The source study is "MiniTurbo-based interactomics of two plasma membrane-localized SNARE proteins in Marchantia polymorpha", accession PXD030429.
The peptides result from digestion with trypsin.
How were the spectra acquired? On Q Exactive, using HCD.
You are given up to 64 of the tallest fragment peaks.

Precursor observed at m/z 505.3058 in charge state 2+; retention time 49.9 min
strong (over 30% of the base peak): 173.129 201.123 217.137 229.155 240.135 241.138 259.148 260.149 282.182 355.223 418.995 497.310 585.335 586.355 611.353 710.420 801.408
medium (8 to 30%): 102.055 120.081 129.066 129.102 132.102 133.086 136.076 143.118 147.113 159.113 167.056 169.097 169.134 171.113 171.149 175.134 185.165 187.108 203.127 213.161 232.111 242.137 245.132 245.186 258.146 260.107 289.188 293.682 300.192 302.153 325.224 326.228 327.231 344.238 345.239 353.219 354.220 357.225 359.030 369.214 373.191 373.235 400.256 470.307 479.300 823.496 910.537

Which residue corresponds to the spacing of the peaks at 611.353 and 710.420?
A difference of 99.067 is observed; it matches valine (V), residue mass 99.068.

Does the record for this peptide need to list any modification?
No reportable modification.

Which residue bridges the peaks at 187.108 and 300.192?
The two peaks differ by 113.084; this matches leucine or isoleucine (L/I), residue mass 113.084.

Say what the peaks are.
147.113 (y1 +K), 400.256 (y4 +PGV), 497.310 (y5 +P), 611.353 (y6 +N), 710.420 (y7 +V), 910.537 (y9 +SI), 187.108 (b2 +VS), 300.192 (b3 +I), 129.102 (y1-H2O), 229.155 (y2-NH3), 169.097 (b2-H2O), 282.182 (b3-H2O), 159.113 (a2)

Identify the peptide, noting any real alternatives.
VSIVNPPGVK
How sure: confident, 99%

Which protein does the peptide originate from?
Uncharacterized protein (AXG93_4443s1040, A0A176VWC2), residues 748 to 757 (other genes whose proteins hold it: 1).

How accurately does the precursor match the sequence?
The theoretical m/z is 505.3057, which gives an error of +0.3 ppm.